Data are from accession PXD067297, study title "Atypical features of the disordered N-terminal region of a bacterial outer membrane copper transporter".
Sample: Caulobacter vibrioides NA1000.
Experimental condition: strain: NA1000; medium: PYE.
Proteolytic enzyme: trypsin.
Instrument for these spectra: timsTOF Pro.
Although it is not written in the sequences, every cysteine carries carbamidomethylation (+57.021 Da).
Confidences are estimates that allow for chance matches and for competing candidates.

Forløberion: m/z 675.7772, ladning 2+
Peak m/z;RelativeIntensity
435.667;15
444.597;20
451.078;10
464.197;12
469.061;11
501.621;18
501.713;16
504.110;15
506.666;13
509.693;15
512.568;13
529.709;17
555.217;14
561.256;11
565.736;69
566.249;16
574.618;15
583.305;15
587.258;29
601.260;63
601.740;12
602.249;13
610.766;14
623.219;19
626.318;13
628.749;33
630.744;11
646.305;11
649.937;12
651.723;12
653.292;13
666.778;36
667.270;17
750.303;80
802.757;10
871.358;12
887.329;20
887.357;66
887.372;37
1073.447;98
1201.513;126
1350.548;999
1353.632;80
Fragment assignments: precursor = 1350.548; b10 = 1201.513; b8 = 1073.447; b6 = 750.303; b9^2 = 565.736; b7 = 887.357; y5 = 601.260; precursor-H2O^2 = 666.778; precursor-NH3^2 = 667.270; b7-NH3^2 = 435.667; y4 = 464.197
Proposed sequence: RYADEDHWGAM, very strong
Modifications: none
Chemical formula: C58H79N17O19S
Termini: one end was not made by the enzyme